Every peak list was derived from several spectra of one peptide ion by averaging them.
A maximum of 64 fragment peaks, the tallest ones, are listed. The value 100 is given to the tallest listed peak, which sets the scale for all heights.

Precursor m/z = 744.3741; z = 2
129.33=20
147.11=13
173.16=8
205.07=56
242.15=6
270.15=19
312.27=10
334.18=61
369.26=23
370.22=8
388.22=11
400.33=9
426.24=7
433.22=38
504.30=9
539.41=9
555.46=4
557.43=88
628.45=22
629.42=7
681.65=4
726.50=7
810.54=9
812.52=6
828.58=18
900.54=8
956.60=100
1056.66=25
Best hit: GM[+15.9949]EVVGAEAAPAEIK
Confidence: 0.99
Next best: none in contention
Modifications: oxidation on M2
Chemical formula: C63H106N16O23S
Bonds covered: 8 of 14
Order not shown by the fragments: G1-M2, G6-A7, E8-A9, P11-I14
Identified fragments:
129.33=20 <?>
147.11=13 <y1>
173.16=8 <?>
205.07=56 <b2>
242.15=6 <y2-H2O>
270.15=19 <?>
312.27=10 <?>
334.18=61 <b3>
369.26=23 <?>
370.22=8 <?>
388.22=11 <?>
400.33=9 <?>
426.24=7 <?>
433.22=38 <b4>
504.30=9 <a5>
539.41=9 <y5-H2O>
555.46=4 <?>
557.43=88 <y5>
628.45=22 <y6>
629.42=7 <y6 isotope>
681.65=4 <y7-H2O>
726.50=7 <?>
810.54=9 <y8-H2O>
812.52=6 <?>
828.58=18 <y8>
900.54=8 <?>
956.60=100 <y10>
1056.66=25 <?>

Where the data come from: Source organism: Zea mays. The experiment used HCD for fragmentation. Fragments were measured at unit resolution, so match them within 0.5 m/z.